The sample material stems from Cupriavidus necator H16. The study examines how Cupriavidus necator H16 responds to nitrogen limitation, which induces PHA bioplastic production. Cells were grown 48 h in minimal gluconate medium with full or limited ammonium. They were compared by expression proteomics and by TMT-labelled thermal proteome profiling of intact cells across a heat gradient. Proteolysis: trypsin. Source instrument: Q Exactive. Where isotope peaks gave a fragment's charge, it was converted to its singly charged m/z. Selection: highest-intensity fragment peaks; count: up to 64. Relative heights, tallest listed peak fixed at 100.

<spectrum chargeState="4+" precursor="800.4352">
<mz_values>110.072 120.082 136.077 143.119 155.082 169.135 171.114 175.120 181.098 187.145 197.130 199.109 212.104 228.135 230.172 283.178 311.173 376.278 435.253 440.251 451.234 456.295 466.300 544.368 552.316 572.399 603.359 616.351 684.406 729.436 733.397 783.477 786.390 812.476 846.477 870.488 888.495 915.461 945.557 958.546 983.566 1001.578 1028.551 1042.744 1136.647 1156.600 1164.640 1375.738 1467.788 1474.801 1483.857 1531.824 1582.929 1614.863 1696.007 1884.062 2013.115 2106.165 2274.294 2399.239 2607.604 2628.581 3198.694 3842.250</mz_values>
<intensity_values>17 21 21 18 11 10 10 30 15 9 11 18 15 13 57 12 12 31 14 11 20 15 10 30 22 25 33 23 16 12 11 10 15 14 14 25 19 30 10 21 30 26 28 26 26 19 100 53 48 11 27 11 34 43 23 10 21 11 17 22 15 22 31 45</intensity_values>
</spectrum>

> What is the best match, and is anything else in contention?
[TMT6plex]-HVHPSTLYPGGVGTVPTIQLFTDYITR
Assignment confidence: high, 99%

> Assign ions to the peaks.
immonium H = 110.072, immonium F = 120.082, immonium Y = 136.077, internal PG = 155.082, internal VP-CO = 169.135, internal PT-CO = 171.114, y1 = 175.120, internal PT-H2O = 181.098, internal VP = 197.130, internal PT = 199.109, internal PGG = 212.104, intact tag = 230.172, internal PGGV = 311.173, internal PTIQ = 440.251, b2 = 466.300, y4 = 552.316, b3 = 603.359, b6-H2O = 870.488, b6 = 888.495, y7 = 915.461, b7-H2O = 983.566, b7 = 1001.578, y8 = 1028.551, a8 = 1136.647, y9 = 1156.600, b8 = 1164.640, b11 = 1375.738, y12 = 1467.788, b12 = 1474.801, b13 = 1531.824, b14-H2O = 1614.863